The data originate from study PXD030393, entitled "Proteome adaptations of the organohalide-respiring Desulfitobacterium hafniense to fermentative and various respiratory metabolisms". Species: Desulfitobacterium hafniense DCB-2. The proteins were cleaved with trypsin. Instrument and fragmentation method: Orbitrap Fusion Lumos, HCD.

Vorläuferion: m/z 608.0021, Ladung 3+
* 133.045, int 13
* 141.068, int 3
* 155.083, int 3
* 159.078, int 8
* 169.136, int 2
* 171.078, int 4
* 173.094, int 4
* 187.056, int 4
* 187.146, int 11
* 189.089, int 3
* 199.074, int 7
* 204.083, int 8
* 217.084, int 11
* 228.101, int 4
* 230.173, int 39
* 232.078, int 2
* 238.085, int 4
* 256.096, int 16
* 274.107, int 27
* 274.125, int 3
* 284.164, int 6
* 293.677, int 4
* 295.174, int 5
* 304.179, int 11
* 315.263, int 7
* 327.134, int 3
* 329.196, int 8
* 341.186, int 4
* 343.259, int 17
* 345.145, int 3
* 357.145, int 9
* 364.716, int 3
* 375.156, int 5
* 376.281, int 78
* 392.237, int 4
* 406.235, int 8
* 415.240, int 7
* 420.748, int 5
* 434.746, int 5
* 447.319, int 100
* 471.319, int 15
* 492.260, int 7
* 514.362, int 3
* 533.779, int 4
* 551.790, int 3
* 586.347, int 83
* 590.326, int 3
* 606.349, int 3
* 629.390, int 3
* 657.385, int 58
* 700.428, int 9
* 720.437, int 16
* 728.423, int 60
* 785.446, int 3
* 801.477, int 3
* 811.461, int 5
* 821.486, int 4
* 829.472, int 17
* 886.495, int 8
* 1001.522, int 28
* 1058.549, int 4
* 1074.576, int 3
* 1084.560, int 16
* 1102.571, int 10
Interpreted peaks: 376.281 y1+ | 447.319 y2+ | 304.179 y3++ | 720.437 y4+ | 821.486 y5+ | 343.259 b1+ | 471.319 b2+ | 586.347 b3+ | 657.385 b4+ | 728.423 b5+ | 829.472 b6+ | 886.495 b7+ | 1001.522 b8+ | 1102.571 b9+ | 590.326 y3-NH3+ | 811.461 b6-H2O+ | 1084.560 b9-H2O+ | 315.263 a1+ | 629.390 a4+ | 700.428 a5+ | 801.477 a6+ | 1074.576 a9+ | 141.068 int(TG-H2O) | 155.083 int(AT-H2O) | 159.078 int(TG) | 173.094 int(AT) | 189.089 int(DT-CO) | 199.074 int(DT-H2O) | 204.083 int(C(+57.02)A-CO) | 217.084 int(DT) | 232.078 int(C(+57.02)A) | 256.096 int(TGD-H2O) | 274.107 int(TGD) | 274.125 int(LC(+57.02)) | 345.145 int(ATGD) | 375.156 int(TGDT) | 133.045 Imm-C(cam) | 230.173 whole tag
Best match: (+229.16)-LQDAATGDTLC(+57.02)AK(+229.16)
Reliability: very strong, 99%
Runners-up: nothing close
Molecular formula: C71[13C]8H134N18[15N]2O26S; Matched intensity: 85%; Backbone bonds with an ion: 12 of 12; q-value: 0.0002; Protein's organism: Desulfitobacterium hafniense; Stretches of unproven order: none